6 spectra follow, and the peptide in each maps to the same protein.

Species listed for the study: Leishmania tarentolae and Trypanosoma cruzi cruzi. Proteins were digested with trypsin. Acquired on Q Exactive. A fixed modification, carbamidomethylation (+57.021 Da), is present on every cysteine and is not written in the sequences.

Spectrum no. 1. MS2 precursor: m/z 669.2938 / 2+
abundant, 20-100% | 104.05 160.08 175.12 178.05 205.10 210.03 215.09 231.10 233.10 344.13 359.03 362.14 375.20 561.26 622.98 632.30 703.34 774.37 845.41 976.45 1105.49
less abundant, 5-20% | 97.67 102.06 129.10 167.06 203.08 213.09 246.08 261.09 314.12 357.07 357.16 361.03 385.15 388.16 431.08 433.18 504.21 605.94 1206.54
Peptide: MTEMAAAAADAER - 0.99
Assignments: y8+ at 774.37; y9+ at 845.41; y7+ at 703.34; b3+ at 362.14; y6+ at 632.30; b3-H2O+ at 344.13; b2-H2O+ at 215.09; y3+ at 375.20; b2+ at 233.10; immonium M at 104.05; y10+ at 976.45; y1+ at 175.12; y5+ at 561.26; a2+ at 205.10; y11+ at 1105.49; internal-TE at 231.10; immonium E at 102.06; internal-TEMA at 433.18; internal-EM at 261.09; y12+ at 1206.54; internal-MA at 203.08; internal-TE-H2O at 213.09

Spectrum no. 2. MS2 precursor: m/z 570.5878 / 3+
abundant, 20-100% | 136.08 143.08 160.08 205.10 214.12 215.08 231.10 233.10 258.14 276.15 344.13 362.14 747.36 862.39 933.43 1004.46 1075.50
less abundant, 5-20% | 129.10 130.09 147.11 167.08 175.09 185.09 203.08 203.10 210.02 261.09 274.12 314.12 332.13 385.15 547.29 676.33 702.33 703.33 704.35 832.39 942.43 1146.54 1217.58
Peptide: MTEMAAAAADAERDEK - 0.99
Assignments: a2+ at 205.10; b2+ at 233.10; b2-H2O+ at 215.08; y9+ at 1004.46; y8+ at 933.43; internal-TE at 231.10; y2+ at 276.15; y10+ at 1075.50; y7+ at 862.39; internal-AA at 143.08; y2-H2O+ at 258.14; b3-H2O+ at 344.13; internal-AAA at 214.12; b3+ at 362.14; y6+ at 747.36; y1-H2O+ at 129.10; y11+ at 1146.54; internal-MAA at 274.12; y1+ at 147.11; internal-TE-CO at 203.10; internal-EMA-H2O at 314.12; internal-EM at 261.09; internal-MA at 203.08; y12+ at 1217.58; internal-EMA at 332.13; y5+ at 676.33; y1-NH3+ at 130.09; internal-MA-CO at 175.09; y4+ at 547.29

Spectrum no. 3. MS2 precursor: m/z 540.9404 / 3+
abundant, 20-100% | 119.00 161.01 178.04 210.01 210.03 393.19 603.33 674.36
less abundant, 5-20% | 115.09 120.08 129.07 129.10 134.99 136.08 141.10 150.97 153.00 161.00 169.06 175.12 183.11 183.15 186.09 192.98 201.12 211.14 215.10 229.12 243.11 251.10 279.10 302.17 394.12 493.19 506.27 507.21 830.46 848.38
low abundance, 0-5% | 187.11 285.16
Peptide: IDYDVGQGVAPLMSR - 0.99
Assignments: y5+ at 603.33; y6+ at 674.36; y3+ at 393.19; b2+ at 229.12; immonium Y at 136.08; y4+ at 506.27; y1+ at 175.12; y8+ at 830.46; internal-DYD at 394.12; a2+ at 201.12; b4+ at 507.21; b8+ at 848.38; y5++ at 302.17; internal-GQG at 243.11; internal-DYDV at 493.19; internal-VGQ at 285.16

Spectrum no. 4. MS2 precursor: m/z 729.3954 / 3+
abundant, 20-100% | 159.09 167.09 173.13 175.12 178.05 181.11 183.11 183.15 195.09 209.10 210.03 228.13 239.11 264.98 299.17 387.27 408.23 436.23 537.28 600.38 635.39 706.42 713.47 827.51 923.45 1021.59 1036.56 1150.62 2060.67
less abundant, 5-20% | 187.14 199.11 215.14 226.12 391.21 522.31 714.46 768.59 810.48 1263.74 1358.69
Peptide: LNAHTLGSELEGHNLNVVIR - 0.99
Assignments: y7+ at 827.51; b2+ at 228.13; y1+ at 175.12; y9+ at 1021.59; y6+ at 713.47; a4+ at 408.23; internal-AH at 209.10; b9+ at 923.45; b5+ at 537.28; b4+ at 436.23; y5+ at 600.38; internal-GH-CO at 167.09; internal-HT at 239.11; y3+ at 387.27; internal-GH at 195.09; internal-AH-CO at 181.11; b3+ at 299.17; y7-NH3+ at 810.48; internal-TL-CO at 187.14; internal-TL at 215.14

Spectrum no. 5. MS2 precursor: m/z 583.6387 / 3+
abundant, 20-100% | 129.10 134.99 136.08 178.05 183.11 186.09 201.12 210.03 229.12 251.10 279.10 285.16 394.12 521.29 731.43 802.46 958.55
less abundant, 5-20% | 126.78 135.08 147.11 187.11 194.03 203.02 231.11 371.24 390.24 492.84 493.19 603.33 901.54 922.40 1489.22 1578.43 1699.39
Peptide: IDYDVGQGVAPLMSRK - 0.99
Assignments: immonium Y at 136.08; y6+ at 731.43; y7+ at 802.46; b2+ at 229.12; a2+ at 201.12; y1-H2O+ at 129.10; y9+ at 958.55; internal-DYD at 394.12; internal-DY at 279.10; internal-GQ at 186.09; y4+ at 521.29; internal-DY-CO at 251.10; internal-VGQ at 285.16; internal-DYDV at 493.19; y8+ at 901.54; y1+ at 147.11; y3+ at 390.24

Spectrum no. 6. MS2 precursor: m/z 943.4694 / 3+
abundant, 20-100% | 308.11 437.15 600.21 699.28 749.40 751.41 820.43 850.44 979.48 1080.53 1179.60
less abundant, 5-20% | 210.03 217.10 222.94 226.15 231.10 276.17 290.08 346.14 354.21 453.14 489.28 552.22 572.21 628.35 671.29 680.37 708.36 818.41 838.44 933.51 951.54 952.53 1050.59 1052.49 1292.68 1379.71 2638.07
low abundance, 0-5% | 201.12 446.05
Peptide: FCEYVPKGAPTQASLVTETPYNVTR - 0.99
Assignments: y9+ at 1080.53; y6+ at 749.40; y7+ at 850.44; y10+ at 1179.60; b2+ at 308.11; y8+ at 979.48; b3+ at 437.15; b5+ at 699.28; b4+ at 600.21; y12+ at 1379.71; a5+ at 671.29; internal-PK at 226.15; internal-CEY at 453.14; b9+ at 1052.49; internal-CE at 290.08; internal-CEYV at 552.22; internal-TE at 231.10; a4+ at 572.21; internal-PKGA at 354.21; y11+ at 1292.68; y4+ at 489.28; y2+ at 276.17; internal-SL at 201.12

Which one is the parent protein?
Superoxide dismutase, putative (LtaPh_3027600, A0A640KMR3, Leishmania tarentolae).

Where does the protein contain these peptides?
FCEYVPKGAPTQASLVTETPYNVTR (9-33), MTEMAAAAADAER (37-49), MTEMAAAAADAERDEK (37-52), IDYDVGQGVAPLMSR (60-74), IDYDVGQGVAPLMSRK (60-75), LNAHTLGSELEGHNLNVVIR (92-111).

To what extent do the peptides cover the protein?
They cover 77 of 268 residues (29%).